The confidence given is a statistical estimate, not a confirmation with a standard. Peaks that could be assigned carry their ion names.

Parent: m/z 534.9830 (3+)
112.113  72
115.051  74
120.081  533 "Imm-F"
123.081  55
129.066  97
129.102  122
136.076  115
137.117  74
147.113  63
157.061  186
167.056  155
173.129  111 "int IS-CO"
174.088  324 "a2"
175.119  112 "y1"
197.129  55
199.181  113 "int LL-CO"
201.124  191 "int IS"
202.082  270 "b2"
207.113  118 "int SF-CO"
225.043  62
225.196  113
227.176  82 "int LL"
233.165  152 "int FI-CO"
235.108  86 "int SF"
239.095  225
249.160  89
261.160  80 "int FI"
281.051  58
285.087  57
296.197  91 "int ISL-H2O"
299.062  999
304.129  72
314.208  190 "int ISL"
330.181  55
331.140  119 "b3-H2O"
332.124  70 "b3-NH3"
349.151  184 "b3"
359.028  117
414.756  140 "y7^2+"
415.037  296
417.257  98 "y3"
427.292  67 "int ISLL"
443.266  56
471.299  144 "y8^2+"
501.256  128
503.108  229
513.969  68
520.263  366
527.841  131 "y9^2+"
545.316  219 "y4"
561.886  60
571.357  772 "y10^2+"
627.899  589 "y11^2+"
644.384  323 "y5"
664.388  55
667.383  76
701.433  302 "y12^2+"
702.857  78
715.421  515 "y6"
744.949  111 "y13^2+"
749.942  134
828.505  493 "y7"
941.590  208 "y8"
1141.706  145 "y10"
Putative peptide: NSFISLLLAVQNKR
Probability correct: 0.99
Next best: nothing close
Backbone bonds with an ion: 12 of 13
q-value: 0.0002
Protein: LD08195p (Unc-76, Q9W525)
Organism: Drosophila melanogaster

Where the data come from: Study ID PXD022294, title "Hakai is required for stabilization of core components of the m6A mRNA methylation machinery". Organism: Drosophila melanogaster. Experimental condition: strain: S2R+; material: cells; silac mix: Hakai knockdown (heavy) vs lacZ control knockdown (light), forward. The digesting enzyme was trypsin. Mass spectrometer: Q Exactive Plus. Fragmentation method: HCD.